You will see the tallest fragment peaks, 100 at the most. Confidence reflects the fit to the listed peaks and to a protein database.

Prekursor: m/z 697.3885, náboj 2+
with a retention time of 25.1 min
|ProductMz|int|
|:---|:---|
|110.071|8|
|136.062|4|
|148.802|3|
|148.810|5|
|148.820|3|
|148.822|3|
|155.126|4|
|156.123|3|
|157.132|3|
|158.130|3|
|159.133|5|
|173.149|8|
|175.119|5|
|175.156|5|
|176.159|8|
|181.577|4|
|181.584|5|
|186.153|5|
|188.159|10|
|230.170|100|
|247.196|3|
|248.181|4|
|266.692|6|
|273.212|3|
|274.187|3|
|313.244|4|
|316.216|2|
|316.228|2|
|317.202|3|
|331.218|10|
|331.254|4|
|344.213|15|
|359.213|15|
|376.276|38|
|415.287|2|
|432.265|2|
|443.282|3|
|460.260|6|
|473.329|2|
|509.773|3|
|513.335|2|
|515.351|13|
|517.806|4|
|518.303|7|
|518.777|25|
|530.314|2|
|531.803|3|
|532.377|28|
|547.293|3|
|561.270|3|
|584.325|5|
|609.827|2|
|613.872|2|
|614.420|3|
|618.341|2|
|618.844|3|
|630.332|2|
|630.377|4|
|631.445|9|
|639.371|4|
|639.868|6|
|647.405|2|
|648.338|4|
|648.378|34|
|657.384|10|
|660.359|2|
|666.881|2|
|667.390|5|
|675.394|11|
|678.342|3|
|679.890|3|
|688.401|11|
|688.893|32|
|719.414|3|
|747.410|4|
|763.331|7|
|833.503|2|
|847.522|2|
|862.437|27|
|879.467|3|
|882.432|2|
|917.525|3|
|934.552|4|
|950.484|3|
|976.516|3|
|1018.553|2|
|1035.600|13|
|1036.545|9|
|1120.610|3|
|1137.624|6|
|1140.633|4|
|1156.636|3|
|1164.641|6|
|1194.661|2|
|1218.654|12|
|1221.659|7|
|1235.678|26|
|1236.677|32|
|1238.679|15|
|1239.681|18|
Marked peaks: 230.170 whole tag, 317.202 b1, 376.276 y1, 515.351 y2-NH3, 532.377 y2, 561.270 b3, 614.420 y3-NH3, 631.445 y3, 763.331 b5, 833.503 y5
Rank 1: [TMT6plex]-SEDSDVRK[TMT6plex]
Estimated probability: 90%
Precursor mass error: +0.7 ppm; Explained intensity: 26%; Taxon: Plasmodium falciparum; Stretches of unproven order: E2-D3, S4-D5

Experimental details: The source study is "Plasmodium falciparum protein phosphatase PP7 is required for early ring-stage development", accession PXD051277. Organism: Plasmodium falciparum 3D7. Conditions of this sample: strain: 3D7 DiCre PP7-HA:loxP; material: schizonts (saponin-lysed parasite pellet); medium: RPMI 1640 with Albumax II in human erythrocytes; extract: SMOAC phosphopeptide enrichment, basic reversed-phase fractionation; tmt channels: vehicle (DMSO) vs rapamycin-induced PP7 disruption, 5 each; fraction: fraction 4. Cleavage enzyme: trypsin. Acquired on Orbitrap Eclipse with HCD.